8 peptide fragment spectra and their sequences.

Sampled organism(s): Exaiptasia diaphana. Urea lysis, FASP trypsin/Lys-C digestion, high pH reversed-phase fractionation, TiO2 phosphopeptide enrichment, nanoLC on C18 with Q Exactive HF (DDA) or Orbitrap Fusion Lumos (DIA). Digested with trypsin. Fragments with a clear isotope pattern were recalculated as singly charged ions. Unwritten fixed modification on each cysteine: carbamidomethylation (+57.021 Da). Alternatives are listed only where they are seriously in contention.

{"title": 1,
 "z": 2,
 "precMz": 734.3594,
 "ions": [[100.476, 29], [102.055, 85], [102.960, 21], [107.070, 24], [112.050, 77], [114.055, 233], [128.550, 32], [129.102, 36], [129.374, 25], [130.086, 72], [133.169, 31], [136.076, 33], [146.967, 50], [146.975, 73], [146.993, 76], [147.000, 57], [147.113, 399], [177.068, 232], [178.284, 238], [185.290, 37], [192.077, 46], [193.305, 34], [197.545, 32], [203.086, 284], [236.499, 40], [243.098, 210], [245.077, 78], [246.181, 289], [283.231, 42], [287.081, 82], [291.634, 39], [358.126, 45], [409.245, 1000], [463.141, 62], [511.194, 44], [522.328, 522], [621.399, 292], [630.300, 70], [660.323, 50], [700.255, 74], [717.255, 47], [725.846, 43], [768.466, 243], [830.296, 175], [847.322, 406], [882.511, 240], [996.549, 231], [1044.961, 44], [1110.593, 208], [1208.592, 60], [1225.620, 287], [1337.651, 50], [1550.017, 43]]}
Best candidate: [Acetyl]-AEDNNNFVIYVK - confident
Mods: acetylation on the N-terminus | Order not shown by the fragments: none
Peak annotations:
409.245: y3
522.328: y4
847.322: b7
147.113: y1
621.399: y5
246.181: y2
1225.620: y10
768.466: y6
882.511: y7
114.055: b1
996.549: y8
243.098: b2
1110.593: y9
830.296: b7-NH3
102.055: imm. E
245.077: ED internal
700.255: b6
130.086: y1-NH3
1208.592: y10-NH3
1337.651: y11-NH3
358.126: b3
725.846: precursor-NH3++
129.102: y1-H2O
136.076: imm. Y

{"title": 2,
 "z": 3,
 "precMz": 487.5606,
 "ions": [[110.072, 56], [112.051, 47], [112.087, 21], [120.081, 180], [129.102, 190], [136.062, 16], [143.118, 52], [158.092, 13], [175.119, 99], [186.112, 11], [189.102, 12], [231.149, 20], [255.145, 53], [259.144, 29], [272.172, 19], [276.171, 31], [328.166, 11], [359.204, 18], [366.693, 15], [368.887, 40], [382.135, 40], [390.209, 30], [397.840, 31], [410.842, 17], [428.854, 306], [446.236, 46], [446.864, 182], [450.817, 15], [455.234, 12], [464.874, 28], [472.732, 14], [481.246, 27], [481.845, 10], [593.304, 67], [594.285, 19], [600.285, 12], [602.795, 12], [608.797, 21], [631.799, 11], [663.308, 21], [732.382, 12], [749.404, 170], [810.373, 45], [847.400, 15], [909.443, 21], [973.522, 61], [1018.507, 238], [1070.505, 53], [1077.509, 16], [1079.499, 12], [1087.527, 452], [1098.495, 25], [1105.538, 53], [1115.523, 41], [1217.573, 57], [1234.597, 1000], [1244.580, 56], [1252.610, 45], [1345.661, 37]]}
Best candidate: KFS[Phospho]GPDRFSSPR - confident
Mods: phosphorylation on S3 | Order not shown by the fragments: K1-F2, P5-D6
Peak annotations:
1234.597: y11-H3PO4
1087.527: y10-H3PO4
1018.507: y9
120.081: imm. F
749.404: y6
175.119: y1
593.304: y5
255.145: y2-NH3
446.236: y4
276.171: b2
259.144: b2-NH3
481.246: y8++
112.087: imm. R-NH3
272.172: y2
359.204: y3
847.400: y7-NH3
366.693: y6-NH3++
472.732: y8-NH3++
158.092: y1-NH3
732.382: y6-NH3

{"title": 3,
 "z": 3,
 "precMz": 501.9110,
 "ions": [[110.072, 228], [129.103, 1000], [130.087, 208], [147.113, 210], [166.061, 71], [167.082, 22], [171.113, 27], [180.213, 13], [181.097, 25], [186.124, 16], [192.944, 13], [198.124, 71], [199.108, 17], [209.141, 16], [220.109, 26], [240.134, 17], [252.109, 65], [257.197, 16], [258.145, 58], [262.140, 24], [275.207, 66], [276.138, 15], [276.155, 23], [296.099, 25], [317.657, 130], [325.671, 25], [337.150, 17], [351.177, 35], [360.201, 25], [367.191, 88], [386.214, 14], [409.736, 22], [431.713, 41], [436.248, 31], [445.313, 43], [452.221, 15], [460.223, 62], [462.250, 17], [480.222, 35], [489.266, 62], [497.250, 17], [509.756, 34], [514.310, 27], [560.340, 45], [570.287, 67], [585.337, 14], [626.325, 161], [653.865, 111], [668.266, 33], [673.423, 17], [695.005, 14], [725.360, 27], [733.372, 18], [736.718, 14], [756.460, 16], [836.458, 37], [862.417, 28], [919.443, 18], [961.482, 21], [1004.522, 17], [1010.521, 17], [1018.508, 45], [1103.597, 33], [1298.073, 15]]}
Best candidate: KS[Phospho]PTSSPIHNVEK - confident
Mods: phosphorylation on S2 | Order not shown by the fragments: K1-S2, P3-T4, P7-I8, N10-V11
Peak annotations:
129.103: y1-H2O
110.072: imm. H
147.113: y1
130.087: y1-NH3
626.325: y5
198.124: b2-H3PO4
570.287: b6-H3PO4
489.266: y4
258.145: y2-H2O
836.458: y7
480.222: HNVE internal
351.177: HNV internal
668.266: b6
296.099: b2
276.155: y2
409.736: y7-H2O++
462.250: y8++
497.250: y9-NH3++
1010.521: y9

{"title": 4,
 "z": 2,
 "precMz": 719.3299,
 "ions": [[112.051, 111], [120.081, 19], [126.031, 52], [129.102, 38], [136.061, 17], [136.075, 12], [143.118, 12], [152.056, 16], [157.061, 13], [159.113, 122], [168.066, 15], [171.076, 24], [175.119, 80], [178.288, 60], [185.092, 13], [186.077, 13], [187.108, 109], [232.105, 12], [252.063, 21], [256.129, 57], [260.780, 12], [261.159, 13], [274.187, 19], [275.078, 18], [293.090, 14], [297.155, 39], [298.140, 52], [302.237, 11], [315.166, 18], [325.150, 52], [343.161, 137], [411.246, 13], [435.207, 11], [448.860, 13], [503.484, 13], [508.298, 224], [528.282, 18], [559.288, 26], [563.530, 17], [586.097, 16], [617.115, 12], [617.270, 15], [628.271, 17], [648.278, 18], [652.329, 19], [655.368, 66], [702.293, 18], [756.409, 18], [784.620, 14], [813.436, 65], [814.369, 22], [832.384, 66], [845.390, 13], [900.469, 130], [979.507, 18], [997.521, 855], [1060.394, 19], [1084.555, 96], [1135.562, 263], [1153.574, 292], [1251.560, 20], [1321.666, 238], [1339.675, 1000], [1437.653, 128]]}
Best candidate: SVS[Phospho]SPSGTFPHVR - probable; SVSS[Phospho]PSGTFPHVR - unlikely
The peaks do not settle the modification site.
Mods: phosphorylation on S3 | Order not shown by the fragments: S1-V2
Peak annotations, taking the likeliest candidate:
997.521: y9
1153.574: y11-H3PO4
508.298: y4
343.161: b4-H3PO4
900.469: y8
1437.653: precursor
159.113: a2
187.108: b2
1084.555: y10
175.119: y1
655.368: y5
832.384: b9-H3PO4
813.436: y7
256.129: b3-H3PO4
1251.560: y11
274.187: y2
120.081: imm. F
979.507: y9-H2O
756.409: y6
617.270: y11-H2O++
411.246: y3
185.092: SP internal

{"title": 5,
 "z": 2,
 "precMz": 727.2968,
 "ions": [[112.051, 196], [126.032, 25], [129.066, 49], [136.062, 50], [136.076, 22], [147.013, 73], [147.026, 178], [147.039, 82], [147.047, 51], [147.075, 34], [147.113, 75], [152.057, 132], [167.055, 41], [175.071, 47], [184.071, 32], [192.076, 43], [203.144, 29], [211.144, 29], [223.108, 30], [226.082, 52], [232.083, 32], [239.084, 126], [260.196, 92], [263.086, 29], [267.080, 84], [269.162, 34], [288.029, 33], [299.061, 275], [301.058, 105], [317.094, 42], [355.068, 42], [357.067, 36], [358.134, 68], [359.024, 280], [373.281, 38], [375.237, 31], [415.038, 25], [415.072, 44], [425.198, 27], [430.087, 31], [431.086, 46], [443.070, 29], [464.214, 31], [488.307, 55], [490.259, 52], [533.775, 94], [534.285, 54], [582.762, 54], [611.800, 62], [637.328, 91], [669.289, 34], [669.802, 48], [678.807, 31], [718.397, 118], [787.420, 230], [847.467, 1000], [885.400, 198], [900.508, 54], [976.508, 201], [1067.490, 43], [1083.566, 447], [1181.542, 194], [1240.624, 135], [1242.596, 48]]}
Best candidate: SSS[Phospho]NIS[Phospho]TEDILK - probable
Mods: phosphorylation on S3 and phosphorylation on S6 | Order not shown by the fragments: S3-I5, T7-E8
Peak annotations:
787.420: y7-H3PO4
885.400: y7
1181.542: y10-H3PO4
718.397: y6
260.196: y2
147.113: y1
358.134: b4-H3PO4
488.307: y4
900.508: y8-H3PO4
175.071: b2
373.281: y3
147.075: a2

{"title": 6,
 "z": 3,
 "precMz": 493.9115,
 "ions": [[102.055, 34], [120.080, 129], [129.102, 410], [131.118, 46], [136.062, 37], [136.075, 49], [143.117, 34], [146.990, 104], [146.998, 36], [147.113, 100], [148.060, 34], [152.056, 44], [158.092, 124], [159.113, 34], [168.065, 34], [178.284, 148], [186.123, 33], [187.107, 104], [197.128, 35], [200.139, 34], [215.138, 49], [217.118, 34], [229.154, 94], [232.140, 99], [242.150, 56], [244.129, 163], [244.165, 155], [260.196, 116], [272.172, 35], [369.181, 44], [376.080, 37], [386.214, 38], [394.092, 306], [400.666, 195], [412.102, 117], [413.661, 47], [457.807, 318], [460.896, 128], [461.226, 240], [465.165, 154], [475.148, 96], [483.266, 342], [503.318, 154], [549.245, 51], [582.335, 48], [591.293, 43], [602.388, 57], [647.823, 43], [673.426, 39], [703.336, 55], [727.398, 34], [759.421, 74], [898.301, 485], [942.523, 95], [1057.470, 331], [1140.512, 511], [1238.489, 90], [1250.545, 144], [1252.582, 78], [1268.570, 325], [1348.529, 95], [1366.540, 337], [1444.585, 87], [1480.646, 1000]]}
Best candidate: NAGKS[Phospho]PGDAVLSGVK - probable
Mods: phosphorylation on S5 | Order not shown by the fragments: N1-A2, G3-S5, P6-D8, L11-V14
Peak annotations:
129.102: y1-H2O
503.318: y5
158.092: a2
187.107: y4-NH3++
147.113: y1
942.523: y10
229.154: y2-NH3
602.388: y6
647.823: y13++
673.426: y7
386.214: y8-NH3++

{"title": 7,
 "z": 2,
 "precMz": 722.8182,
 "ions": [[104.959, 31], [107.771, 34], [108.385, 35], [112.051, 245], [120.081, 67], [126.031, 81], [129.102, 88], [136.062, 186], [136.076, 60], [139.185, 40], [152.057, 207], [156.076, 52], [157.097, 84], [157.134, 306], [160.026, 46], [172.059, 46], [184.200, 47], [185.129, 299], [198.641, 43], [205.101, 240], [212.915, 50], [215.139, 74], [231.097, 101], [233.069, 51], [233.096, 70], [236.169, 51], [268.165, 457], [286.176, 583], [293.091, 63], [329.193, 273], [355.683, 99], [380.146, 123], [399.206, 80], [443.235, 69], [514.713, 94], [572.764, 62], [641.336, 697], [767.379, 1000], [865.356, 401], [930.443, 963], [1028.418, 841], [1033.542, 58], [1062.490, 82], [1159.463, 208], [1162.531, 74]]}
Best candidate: ALTMYGS[Phospho]PTNGPR - confident
Mods: phosphorylation on S7 | Order not shown by the fragments: A1-L2, G6-S7, P8-T9, G11-R13
Peak annotations:
767.379: y8-H3PO4
930.443: y9-H3PO4
1028.418: y9
641.336: y6
286.176: b3
268.165: b3-H2O
865.356: y8
157.134: a2
185.129: b2
329.193: y3
205.101: TM-CO internal
1159.463: y10
355.683: y7-H3PO4++
514.713: y9++
399.206: b4-H2O
1162.531: y11-H3PO4
215.139: LT internal
233.096: TM internal
443.235: y4
136.076: imm. Y

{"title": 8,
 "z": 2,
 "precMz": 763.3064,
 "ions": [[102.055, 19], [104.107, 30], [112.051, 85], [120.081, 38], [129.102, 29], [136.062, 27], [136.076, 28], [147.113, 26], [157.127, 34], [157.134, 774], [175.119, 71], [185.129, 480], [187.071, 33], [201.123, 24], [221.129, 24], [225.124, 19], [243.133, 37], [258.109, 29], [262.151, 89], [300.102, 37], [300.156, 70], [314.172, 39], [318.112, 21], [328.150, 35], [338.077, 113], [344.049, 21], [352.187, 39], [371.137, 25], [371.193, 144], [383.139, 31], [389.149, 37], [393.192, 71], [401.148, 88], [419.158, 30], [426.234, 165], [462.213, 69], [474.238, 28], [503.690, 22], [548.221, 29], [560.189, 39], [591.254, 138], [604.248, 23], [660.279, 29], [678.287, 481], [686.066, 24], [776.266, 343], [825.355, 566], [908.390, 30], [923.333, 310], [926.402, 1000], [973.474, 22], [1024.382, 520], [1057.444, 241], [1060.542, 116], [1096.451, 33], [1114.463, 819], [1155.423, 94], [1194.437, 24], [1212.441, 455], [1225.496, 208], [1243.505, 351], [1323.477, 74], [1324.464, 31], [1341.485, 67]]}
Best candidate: ALEGMTFSES[Phospho]MSR - confident
Mods: phosphorylation on S10 | Order not shown by the fragments: A1-L2, S8-E9
Peak annotations:
926.402: y8-H3PO4
1114.463: y10-H3PO4
157.134: a2
825.355: y7-H3PO4
1024.382: y8
678.287: y6-H3PO4
185.129: b2
1212.441: y10
1243.505: y11-H3PO4
776.266: y6
923.333: y7
1057.444: y9-H3PO4
371.193: b4
591.254: y5-H3PO4
1155.423: y9
262.151: y2
1323.477: y11-H2O
175.119: y1
393.192: y3
300.156: LEG internal
462.213: y4-H3PO4
1341.485: y11
314.172: b3
560.189: y4
120.081: imm. F
300.102: EGM-H2O internal
243.133: LE internal
187.071: EG internal
1324.464: y11-NH3
419.158: EGMT internal
1194.437: y10-H2O
503.690: y8-H2O++
318.112: EGM internal
225.124: LE-H2O internal
102.055: imm. E